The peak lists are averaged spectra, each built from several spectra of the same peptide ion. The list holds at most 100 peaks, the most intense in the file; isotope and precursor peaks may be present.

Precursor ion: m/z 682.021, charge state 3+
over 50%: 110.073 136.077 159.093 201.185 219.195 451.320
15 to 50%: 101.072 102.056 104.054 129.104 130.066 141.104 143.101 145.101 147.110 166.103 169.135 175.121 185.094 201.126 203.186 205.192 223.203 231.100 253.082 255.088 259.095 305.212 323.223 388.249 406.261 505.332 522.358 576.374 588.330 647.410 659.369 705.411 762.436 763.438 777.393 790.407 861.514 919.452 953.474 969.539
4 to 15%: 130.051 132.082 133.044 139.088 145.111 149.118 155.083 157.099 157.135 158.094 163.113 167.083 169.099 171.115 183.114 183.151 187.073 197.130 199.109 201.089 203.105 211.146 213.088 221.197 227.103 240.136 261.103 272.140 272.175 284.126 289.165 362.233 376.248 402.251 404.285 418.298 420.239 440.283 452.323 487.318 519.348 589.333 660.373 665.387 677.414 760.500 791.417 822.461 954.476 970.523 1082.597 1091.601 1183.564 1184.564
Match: [iTRAQ8plex]-TVAEGVTEYMAWLNR
Reliability: very high, 99%
Modifications: an iTRAQ 8-plex tag on the N-terminus | Molecular formula: C84[13C]7H142N23[15N]O27S | Calculated monoisotopic mass: 2043.0402 Da | Bonds covered: 13 of 14 | Protein match: ADP-L-glycero-D-manno-heptose-6-epimerase (hldD, P67910) | Location: 294-308 | Order not fixed by the main ion series: T7-E8
Fragment annotation:
m/z 175.121: y1
m/z 289.165: y2
m/z 402.251: y3
m/z 588.330: y4
m/z 659.369: y5
m/z 790.407: y6
m/z 953.474: y7
m/z 1183.564: y9
m/z 406.261: b1
m/z 505.332: b2
m/z 576.374: b3
m/z 705.411: b4
m/z 762.436: b5
m/z 861.514: b6
m/z 1091.601: b8
m/z 158.094: y1-NH3
m/z 272.140: y2-NH3
m/z 487.318: b2-H2O
m/z 677.414: a4
m/z 102.056: imm E
m/z 104.054: imm M
m/z 136.077: imm Y
m/z 159.093: imm W
m/z 305.212: cleaved tag
m/z 589.333: y4 isotope
m/z 660.373: y5 isotope
m/z 763.438: b5 isotope
m/z 791.417: y6 isotope
m/z 954.476: y7 isotope
m/z 1184.564: y9 isotope

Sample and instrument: Sample from Escherichia coli. Precursors were fragmented using HCD.